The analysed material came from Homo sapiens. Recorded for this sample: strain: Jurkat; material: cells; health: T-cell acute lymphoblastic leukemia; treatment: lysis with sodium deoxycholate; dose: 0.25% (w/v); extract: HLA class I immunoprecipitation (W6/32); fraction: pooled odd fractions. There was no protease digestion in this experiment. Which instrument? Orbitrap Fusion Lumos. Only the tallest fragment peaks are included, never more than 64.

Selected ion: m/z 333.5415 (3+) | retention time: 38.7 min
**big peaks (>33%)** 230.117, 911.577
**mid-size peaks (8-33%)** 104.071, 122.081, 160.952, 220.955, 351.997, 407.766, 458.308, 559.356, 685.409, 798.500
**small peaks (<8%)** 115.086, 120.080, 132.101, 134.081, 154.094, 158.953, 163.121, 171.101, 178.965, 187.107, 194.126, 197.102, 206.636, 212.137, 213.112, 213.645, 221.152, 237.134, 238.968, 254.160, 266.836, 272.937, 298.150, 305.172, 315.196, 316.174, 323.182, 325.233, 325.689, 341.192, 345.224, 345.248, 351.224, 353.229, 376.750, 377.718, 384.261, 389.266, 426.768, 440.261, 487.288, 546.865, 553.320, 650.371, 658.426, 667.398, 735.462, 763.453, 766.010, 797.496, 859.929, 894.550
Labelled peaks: y1 +L = 132.10, y4 +GRL = 458.31, y5 +T = 559.36, y6 +V = 658.43, y7 2+ +R = 407.77, y8 +P = 911.58, b3 +SPR = 341.19, b3 2+ = 171.10, b4 +V = 440.26, b7 2+ +TGR = 377.72, y3-NH3 = 384.26, y7-NH3 = 797.50, y8-NH3 = 894.55, b3-H2O = 323.18, internal-PRV = 353.23, internal-PRVTGR = 667.40
Possible peptides:
1) SPRVTGRLL, probability 99%
PTMs: none
Share of listed intensity explained: 31%
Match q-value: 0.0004
From protein: Glutamate-rich WD repeat-containing protein 1 (GRWD1, Q9BQ67)
Taxon: Homo sapiens
Precursor neutral mass: 997.603 Da
Order taken from the database: G6-R7